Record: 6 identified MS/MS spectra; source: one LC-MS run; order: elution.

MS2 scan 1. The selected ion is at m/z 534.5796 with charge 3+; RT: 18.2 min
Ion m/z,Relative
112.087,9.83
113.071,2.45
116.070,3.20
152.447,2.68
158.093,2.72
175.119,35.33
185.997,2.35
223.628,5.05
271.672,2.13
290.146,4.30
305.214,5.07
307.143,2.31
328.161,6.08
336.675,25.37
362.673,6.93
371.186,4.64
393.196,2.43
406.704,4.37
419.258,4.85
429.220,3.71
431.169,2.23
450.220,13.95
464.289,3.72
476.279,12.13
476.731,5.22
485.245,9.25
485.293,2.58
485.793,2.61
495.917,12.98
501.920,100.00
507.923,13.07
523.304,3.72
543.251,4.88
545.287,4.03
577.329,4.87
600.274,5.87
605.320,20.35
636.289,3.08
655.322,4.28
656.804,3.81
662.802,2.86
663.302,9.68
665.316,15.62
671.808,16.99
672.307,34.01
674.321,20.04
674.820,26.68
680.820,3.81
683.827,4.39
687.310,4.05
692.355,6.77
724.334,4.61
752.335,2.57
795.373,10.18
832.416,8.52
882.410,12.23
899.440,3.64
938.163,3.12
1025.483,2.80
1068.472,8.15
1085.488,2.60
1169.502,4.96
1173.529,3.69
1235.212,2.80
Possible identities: {"(tmtpro)-NGESAS(ph)PERDR": "confident, 99%"}
Annotated peaks: 112.087 R-17 immonium, 158.093 y(1)-17, 175.119 y(1), 223.628 y(3)(2+), 290.146 y(2), 305.214 intact tag, 328.161 y(5)-17(2+), 336.675 y(5)(2+), 371.186 y(6)-98(2+), 406.704 y(7)-98(2+), 419.258 b(1), 429.220 y(3)-17, 450.220 y(8)-98(2+), 476.279 b(2), 501.920 parent-98(3+), 543.251 y(10)-98(2+), 577.329 a(3), 605.320 b(3), 655.322 y(5)-17, 665.316 b(10)-98(2+), 692.355 b(4), 832.416 b(6)-98, 899.440 y(8)-98, 1085.488 y(10)-98

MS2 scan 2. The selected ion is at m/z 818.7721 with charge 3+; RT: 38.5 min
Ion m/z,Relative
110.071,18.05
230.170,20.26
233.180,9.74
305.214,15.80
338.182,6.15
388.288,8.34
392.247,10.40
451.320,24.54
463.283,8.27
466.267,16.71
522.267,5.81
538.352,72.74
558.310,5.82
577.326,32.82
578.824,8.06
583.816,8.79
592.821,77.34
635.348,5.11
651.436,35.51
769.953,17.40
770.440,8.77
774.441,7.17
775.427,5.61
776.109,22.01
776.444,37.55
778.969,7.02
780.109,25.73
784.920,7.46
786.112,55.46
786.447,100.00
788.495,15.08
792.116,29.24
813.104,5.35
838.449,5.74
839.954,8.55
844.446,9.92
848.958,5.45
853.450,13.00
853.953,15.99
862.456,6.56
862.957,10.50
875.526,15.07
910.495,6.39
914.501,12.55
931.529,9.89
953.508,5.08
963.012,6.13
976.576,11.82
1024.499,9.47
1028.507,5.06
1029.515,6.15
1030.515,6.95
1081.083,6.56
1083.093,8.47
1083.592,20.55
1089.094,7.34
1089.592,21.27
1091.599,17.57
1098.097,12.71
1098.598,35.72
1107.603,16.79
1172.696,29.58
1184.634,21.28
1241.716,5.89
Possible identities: {"(tmtpro)-SANPTRPSS(ph)PVTSHISK(tmtpro)": "confident, 99%"}
Annotated peaks: 110.071 H immonium, 305.214 intact tag, 338.182 SHI internal, 392.247 b(1), 451.320 y(1), 463.283 b(2), 466.267 b(6)(2+), 522.267 PVTSH internal, 538.352 y(2), 558.310 b(8)(2+), 577.326 b(3), 592.821 b(9)-98(2+), 635.348 PVTSHI internal, 651.436 y(3), 775.427 b(5), 784.920 b(13)-98(2+), 786.112 parent-98(3+), 786.447 parent-98(3+) iso1, 788.495 y(4), 813.104 parent-17(3+), 853.450 b(14)-98(2+), 853.953 b(14)-98(2+) iso1, 875.526 y(5), 914.501 b(6)-17, 931.529 b(6), 953.508 b(16)-98(2+), 976.576 y(6), 1172.696 y(8), 1184.634 b(9)-98, 1241.716 y(9)-98

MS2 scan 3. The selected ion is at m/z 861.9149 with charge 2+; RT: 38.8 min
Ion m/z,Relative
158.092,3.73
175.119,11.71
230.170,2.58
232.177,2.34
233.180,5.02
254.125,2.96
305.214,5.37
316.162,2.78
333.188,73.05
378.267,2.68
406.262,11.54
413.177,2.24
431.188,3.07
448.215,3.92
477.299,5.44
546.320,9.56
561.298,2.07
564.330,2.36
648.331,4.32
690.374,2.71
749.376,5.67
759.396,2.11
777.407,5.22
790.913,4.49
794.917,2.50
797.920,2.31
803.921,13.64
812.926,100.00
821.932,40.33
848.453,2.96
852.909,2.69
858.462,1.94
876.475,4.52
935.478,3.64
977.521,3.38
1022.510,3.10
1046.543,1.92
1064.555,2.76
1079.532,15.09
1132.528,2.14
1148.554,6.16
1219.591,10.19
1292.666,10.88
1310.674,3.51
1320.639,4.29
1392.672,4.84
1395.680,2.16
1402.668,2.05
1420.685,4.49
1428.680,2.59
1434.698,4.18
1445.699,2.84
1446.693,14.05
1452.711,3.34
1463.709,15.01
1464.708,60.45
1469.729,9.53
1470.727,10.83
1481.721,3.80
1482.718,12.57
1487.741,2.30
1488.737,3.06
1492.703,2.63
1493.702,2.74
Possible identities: {"(tmtpro)-TAS(ph)GSSVTSLDGTR": "confident, 98%"}
Annotated peaks: 158.092 y(1)-17, 175.119 y(1), 305.214 intact tag, 316.162 y(3)-17, 333.188 y(3), 378.267 a(1), 406.262 b(1), 431.188 y(4)-17, 448.215 y(4), 477.299 b(2), 546.320 b(3)-98, 561.298 y(5), 648.331 y(6), 690.374 b(5)-98, 749.376 y(7), 777.407 b(6)-98, 812.926 parent-98(2+), 848.453 y(8), 852.909 parent-18(2+), 876.475 b(7)-98, 935.478 y(9), 977.521 b(8)-98, 1022.510 y(10), 1064.555 b(9)-98, 1079.532 y(11), 1148.554 y(12)-98, 1219.591 y(13)-98, 1292.666 b(11)-98

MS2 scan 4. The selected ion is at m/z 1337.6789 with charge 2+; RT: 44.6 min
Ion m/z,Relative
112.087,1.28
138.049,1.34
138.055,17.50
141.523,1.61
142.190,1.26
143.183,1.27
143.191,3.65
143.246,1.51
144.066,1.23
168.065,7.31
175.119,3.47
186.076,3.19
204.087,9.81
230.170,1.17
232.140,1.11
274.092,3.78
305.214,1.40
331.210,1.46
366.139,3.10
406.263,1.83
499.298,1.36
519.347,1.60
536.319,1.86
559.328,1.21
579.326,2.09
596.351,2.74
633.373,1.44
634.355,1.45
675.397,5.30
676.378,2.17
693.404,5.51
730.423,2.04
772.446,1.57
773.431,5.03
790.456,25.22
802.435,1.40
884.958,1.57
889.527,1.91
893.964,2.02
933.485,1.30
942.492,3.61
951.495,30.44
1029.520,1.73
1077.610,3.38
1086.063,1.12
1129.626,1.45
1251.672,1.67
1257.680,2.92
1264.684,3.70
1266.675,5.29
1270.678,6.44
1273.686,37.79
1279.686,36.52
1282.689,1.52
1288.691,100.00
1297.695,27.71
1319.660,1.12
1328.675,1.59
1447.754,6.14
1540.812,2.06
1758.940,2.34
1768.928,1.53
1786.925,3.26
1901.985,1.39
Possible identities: {"(tmtpro)-TLSS(ph)PSNRPSGETSVPPPPAVGR": "probable, 90%", "(tmtpro)-TLS(ph)SPSNRPSGETSVPPPPAVGR": "unlikely, 5%"}
Too few site-determining ions to place the modification firmly.
Annotated peaks (top candidate): 112.087 R-17 immonium, 175.119 y(1), 232.140 y(2), 305.214 intact tag, 331.210 y(3), 406.263 b(1), 499.298 y(5), 519.347 b(2), 559.328 PPPPAV internal, 579.326 y(6)-17, 596.351 y(6), 675.397 b(4)-98, 676.378 y(7)-17, 693.404 y(7), 772.446 b(5)-98, 773.431 y(8)-17, 790.456 y(8), 802.435 y(16)(2+), 889.527 y(9), 893.964 b(15)-98(2+), 942.492 b(16)-98(2+), 951.495 y(19)(2+), 1029.520 y(21)-98(2+), 1077.610 y(11), 1086.063 y(22)-98(2+), 1129.626 b(8)-98, 1288.691 parent-98(2+), 1328.675 parent-18(2+), 1447.754 y(15), 1786.925 b(15)-98, 1901.985 y(19)

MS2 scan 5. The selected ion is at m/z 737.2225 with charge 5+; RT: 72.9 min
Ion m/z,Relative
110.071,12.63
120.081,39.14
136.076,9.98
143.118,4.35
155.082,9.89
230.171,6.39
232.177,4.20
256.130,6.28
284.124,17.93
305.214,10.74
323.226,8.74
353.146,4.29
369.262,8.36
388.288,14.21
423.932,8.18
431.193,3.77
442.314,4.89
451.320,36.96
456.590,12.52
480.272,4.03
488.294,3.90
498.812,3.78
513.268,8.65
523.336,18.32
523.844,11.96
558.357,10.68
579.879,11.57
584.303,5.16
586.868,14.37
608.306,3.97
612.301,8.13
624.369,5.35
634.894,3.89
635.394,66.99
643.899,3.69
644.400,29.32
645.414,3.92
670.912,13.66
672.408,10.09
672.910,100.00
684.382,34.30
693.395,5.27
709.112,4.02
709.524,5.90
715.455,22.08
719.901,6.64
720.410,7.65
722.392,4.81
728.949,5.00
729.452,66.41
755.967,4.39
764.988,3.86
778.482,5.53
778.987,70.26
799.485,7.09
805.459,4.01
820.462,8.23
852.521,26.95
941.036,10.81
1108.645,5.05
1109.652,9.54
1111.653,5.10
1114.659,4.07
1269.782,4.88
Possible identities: {"(tmtpro)-K(tmtpro)PPNLEGIVFPGESGLAPGS(ph)YK(tmtpro)K(tmtpro)": "confident, 99%"}
Annotated peaks: 120.081 F immonium, 136.076 Y immonium, 155.082 PG internal, 284.124 PGE internal, 305.214 intact tag, 369.262 b(1)(2+), 431.193 FPGE internal, 442.314 y(2)(2+), 451.320 y(1), 456.590 y(6)(3+), 480.272 y(7)(3+), 523.336 b(4)(2+), 523.844 y(3)(2+), 558.357 y(4)-98(2+), 579.879 b(5)(2+), 586.868 y(5)-98(2+), 608.306 PPNLEG internal, 635.394 b(6)-18(2+), 644.400 b(6)(2+), 670.912 y(7)-98(2+), 672.910 b(7)(2+), 684.382 y(6)(2+), 709.524 a(1), 719.901 y(7)(2+), 729.452 b(8)(2+), 755.967 y(9)-98(2+), 778.987 b(9)(2+), 799.485 y(10)-98(2+), 852.521 b(10)(2+), 941.036 y(13)-98(2+), 1269.782 b(6)-18

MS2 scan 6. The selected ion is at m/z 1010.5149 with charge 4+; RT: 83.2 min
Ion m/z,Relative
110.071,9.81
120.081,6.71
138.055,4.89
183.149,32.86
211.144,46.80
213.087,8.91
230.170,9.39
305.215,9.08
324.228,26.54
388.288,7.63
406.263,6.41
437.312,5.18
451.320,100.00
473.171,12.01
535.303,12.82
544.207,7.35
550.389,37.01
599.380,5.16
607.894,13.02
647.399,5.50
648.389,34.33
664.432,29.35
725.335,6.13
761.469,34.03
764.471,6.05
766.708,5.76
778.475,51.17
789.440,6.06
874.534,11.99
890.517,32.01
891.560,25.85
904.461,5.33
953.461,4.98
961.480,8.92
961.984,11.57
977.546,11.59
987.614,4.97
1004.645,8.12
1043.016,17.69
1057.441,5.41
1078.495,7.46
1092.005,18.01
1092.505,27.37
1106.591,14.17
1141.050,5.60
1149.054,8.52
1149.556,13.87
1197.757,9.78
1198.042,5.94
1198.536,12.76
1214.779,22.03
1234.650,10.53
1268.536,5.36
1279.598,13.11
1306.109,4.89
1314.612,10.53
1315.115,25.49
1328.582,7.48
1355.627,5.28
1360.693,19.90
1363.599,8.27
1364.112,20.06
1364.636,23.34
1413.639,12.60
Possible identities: {"(tmtpro)-TELLESEQGS(ph)PNVHNYPDMEAVPLLLNNVK(tmtpro)": "confident, 99%"}
Annotated peaks: 110.071 H immonium, 183.149 PL-28 internal, 211.144 PL internal, 213.087 PD internal, 305.215 intact tag, 324.228 PLL internal, 406.263 b(1), 437.312 PLLL internal, 451.320 y(1), 473.171 PDME internal, 535.303 b(2), 544.207 PDMEA internal, 550.389 y(2), 599.380 y(8)-17(2+), 607.894 y(8)(2+), 647.399 y(3)-17, 648.389 b(3), 664.432 y(3), 725.335 PNVHNY internal, 761.469 b(4), 778.475 y(4), 874.534 y(5)-17, 890.517 b(5), 891.560 y(5), 904.461 b(14)-98(2+), 961.480 b(15)-98(2+), 961.984 b(15)-98(2+) iso1, 977.546 b(6), 987.614 y(6)-17, 1004.645 y(6), 1043.016 b(16)-98(2+), 1092.005 b(16)(2+), 1092.505 b(16)(2+) iso1, 1106.591 b(7), 1149.054 b(18)-98(2+), 1149.556 b(18)-98(2+) iso1, 1197.757 y(8)-17, 1198.042 b(18)(2+), 1198.536 b(18)(2+) iso1, 1214.779 y(8), 1234.650 b(8), 1314.612 b(21)-98(2+), 1315.115 b(21)-98(2+) iso1, 1360.693 b(10)-98, 1363.599 b(21)(2+), 1364.112 b(21)(2+) iso1

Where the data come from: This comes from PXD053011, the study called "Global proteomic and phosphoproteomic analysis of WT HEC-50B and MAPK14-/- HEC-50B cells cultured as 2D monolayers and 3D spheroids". Species: Homo sapiens. Experimental condition: strain: HEC-50B; material: cells; time: 12 days culture; extract: phosphopeptides (Fe-NTA enrichment); mixed conditions: wild type and MAPK14 knockout, 2D monolayer and 3D spheroid; fraction: 2. Digest: trypsin. Instrument: Orbitrap Exploris 480, HCD.